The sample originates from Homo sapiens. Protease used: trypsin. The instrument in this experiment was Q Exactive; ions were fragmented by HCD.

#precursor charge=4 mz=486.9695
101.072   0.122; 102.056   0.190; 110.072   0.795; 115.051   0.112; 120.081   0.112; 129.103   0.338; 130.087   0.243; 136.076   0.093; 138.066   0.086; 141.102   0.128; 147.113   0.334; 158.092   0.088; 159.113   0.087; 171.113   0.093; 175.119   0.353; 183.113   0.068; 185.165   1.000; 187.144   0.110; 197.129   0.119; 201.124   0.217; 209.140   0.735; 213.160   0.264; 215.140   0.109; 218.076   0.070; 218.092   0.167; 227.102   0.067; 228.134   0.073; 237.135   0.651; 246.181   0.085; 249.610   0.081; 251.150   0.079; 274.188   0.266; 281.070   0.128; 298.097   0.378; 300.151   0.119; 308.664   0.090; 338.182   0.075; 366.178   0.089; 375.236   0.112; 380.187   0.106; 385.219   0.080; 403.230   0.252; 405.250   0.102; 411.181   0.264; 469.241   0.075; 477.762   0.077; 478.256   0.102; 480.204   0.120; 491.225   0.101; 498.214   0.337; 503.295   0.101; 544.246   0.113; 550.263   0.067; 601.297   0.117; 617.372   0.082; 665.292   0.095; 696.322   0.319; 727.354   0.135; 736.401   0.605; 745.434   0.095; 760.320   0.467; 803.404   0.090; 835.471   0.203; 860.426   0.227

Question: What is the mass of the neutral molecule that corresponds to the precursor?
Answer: 1943.849 Da, calculated as (m/z − 1.00728) × 4.

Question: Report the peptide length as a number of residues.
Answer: It has 15 residues.

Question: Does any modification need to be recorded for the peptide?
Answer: Yes. On the peptide: carbamidomethylation on C1, a diglycine remnant of ubiquitin on K7 and oxidation on M12.

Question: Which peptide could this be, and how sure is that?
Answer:
#1 C(+57.02)HLSPEK(+114.04)NAEDM(+15.99)EVR	99%

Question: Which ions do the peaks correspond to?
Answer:
ion	m/z
E immonium	102.056
H immonium	110.072
y1-NH3	158.092
y1	175.119
b4^2	249.610
y2	274.188
b2	298.097
y3-H2O	385.219
y3	403.230
b3	411.181
internal-PEK(+114.04)	469.241
b4-H2O	480.204
b4	498.214
y4	550.263
y5-CH4SO	601.297
y5	665.292
Probably co-isolated: HVTFNQVK (2+, m/z 486.77): y1 147.113, b2 237.135, y2 246.181, b3 338.182, b6 727.354, y6 736.401, y7 835.471